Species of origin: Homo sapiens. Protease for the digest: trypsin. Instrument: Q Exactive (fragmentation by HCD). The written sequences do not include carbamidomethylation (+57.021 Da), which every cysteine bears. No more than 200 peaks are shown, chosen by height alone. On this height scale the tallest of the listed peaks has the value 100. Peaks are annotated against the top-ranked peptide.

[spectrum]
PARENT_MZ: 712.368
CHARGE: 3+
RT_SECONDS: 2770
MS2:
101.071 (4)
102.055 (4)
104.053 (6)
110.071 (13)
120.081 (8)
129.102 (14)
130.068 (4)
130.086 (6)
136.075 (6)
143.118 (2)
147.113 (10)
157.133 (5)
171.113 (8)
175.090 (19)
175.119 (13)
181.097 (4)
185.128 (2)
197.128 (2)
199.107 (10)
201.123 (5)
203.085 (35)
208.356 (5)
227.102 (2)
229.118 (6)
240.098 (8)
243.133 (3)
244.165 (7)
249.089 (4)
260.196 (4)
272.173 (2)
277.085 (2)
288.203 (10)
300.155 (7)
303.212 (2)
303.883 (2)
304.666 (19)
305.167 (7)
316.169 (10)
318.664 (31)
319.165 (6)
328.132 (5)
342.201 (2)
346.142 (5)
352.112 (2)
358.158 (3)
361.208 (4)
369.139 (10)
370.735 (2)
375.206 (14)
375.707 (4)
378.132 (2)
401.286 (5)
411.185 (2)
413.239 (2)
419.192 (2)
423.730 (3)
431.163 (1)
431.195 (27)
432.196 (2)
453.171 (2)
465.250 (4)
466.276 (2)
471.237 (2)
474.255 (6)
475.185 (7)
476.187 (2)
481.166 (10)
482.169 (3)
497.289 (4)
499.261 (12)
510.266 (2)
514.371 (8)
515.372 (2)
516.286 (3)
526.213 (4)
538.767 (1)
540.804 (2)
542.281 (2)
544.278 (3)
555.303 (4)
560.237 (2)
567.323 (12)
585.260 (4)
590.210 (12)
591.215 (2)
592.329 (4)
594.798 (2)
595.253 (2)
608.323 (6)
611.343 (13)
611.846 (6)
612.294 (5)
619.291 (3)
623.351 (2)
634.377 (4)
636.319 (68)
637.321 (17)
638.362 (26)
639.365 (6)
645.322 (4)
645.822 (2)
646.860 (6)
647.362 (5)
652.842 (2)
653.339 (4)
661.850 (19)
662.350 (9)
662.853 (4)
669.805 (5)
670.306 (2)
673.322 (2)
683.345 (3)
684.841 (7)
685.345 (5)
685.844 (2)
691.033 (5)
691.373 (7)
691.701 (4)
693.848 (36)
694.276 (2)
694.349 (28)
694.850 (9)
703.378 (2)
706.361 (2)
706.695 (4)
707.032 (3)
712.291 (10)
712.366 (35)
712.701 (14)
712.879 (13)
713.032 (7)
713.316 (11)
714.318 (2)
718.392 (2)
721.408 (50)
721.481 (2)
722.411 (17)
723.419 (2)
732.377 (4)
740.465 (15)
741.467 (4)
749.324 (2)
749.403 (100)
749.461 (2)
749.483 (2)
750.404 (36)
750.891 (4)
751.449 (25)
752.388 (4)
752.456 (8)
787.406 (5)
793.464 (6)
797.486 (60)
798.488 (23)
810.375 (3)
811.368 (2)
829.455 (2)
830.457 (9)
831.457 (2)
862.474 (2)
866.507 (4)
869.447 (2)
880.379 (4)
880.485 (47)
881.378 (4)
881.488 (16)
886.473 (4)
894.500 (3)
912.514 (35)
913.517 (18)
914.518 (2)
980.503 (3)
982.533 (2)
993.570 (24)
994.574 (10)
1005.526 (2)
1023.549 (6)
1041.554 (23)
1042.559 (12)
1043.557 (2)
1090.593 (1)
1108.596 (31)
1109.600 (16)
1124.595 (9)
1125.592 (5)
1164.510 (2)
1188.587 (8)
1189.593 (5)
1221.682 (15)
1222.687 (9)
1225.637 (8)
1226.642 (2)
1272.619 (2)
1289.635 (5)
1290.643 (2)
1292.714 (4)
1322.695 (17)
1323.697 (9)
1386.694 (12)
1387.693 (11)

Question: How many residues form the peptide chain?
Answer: The peptide is 18 residues long.

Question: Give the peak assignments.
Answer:
| m/z | ion |
|---|---|
| 175.119 | y1 +R |
| 288.203 | y2 +L |
| 401.286 | y3 +I |
| 514.371 | y4 +L |
| 740.465 | y6 +PE |
| 370.735 | y6 2+ |
| 797.486 | y7 +G |
| 912.514 | y8 +N(deam) |
| 1041.554 | y9 +E |
| 1188.587 | y10 +M(ox) |
| 594.798 | y10 2+ |
| 1289.635 | y11 +T |
| 645.322 | y11 2+ |
| 1386.694 | y12 +P |
| 693.848 | y12 2+ |
| 499.261 | b4 |
| 636.319 | b5 +H |
| 318.664 | b5 2+ |
| 749.403 | b6 +I |
| 375.206 | b6 2+ |
| 423.730 | b7 2+ +P |
| 474.255 | b8 2+ +T |
| 612.294 | b10 2+ +M(ox)E |
| 669.805 | b11 2+ +N(deam) |
| 811.368 | b14 2+ +GPE |
| 894.500 | y8-H2O |
| 1023.549 | y9-H2O |
| 1124.595 | y10-CH4SO |
| 1225.637 | y11-CH4SO |
| 1272.619 | y11-NH3 |
| 1322.695 | y12-CH4SO |
| 661.850 | y12-CH4SO 2+ |
| 684.841 | y12-H2O 2+ |
| 619.291 | b5-NH3 |
| 732.377 | b6-NH3 |
| 465.250 | b8-H2O 2+ |
| 538.767 | b9-H2O 2+ |
| 608.323 | a5 |
| 721.408 | a6 |
| 691.033 | prec-CH4SO 3+ |
| 706.361 | prec-H2O 3+ |
| 706.695 | prec-NH3 3+ |
| 712.366 | prec 3+ |
| 171.113 | internal PT-CO |
| 181.097 | internal PT-H2O |
| 199.107 | internal PT |
| 227.102 | internal PE |
| 243.133 | internal EL |
| 249.089 | internal TM(ox) |
| 277.085 | internal M(ox)E |
| 328.132 | internal PTM(ox)-H2O |
| 346.142 | internal PTM(ox) |
| 378.132 | internal TM(ox)E |
| 475.185 | internal PTM(ox)E |
| 590.210 | internal PTM(ox)EN(deam) |
| 102.055 | imm. E |
| 104.053 | imm. M |
| 110.071 | imm. H |
| 319.165 | b5 2+ isotope |
| 375.707 | b6 2+ isotope |
| 476.187 | internal PTM(ox)E isotope |
| 515.372 | y4 isotope |
| 591.215 | internal PTM(ox)EN(deam) isotope |
| 637.321 | b5 isotope |
| 645.822 | y11 2+ isotope |
| 662.350 | y12-CH4SO 2+ isotope |
| 662.853 | y12-CH4SO 2+ 2nd isotope |
| 670.306 | b11 2+ isotope |
| 685.345 | y12-H2O 2+ isotope |
| 685.844 | y12-H2O 2+ 2nd isotope |
| 691.373 | prec-CH4SO 3+ isotope |
| 691.701 | prec-CH4SO 3+ 2nd isotope |
| 694.349 | y12 2+ isotope |
| 694.850 | y12 2+ 2nd isotope |
| 707.032 | prec-NH3 3+ isotope |
| 712.701 | prec 3+ isotope |
| 713.032 | prec 3+ 2nd isotope |
| 722.411 | a6 isotope |
| 723.419 | a6 2nd isotope |
| 741.467 | y6 isotope |
| 750.404 | b6 isotope |
| 798.488 | y7 isotope |
| 913.517 | y8 isotope |
| 914.518 | y8 2nd isotope |
| 1042.559 | y9 isotope |
| 1043.557 | y9 2nd isotope |
| 1125.592 | y10-CH4SO isotope |
| 1189.593 | y10 isotope |
| 1226.642 | y11-CH4SO isotope |
| 1290.643 | y11 isotope |
| 1323.697 | y12-CH4SO isotope |
| 1387.693 | y12 isotope |

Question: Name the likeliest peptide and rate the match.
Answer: DRNLHIPTM(ox)EN(deam)GPELILR
Assignment confidence: 0.99

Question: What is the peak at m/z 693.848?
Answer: m/z 693.848 corresponds to y12 2+, i.e. the last 12 residues (PTMENGPELILR), charge 2+.

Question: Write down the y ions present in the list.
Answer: y1, y2, y3, y4, y6, y7, y8, y9, y10, y11 and y12.

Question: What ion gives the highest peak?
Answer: The peak at m/z 749.403 is b6: the first 6 residues (DRNLHI), charge 1+.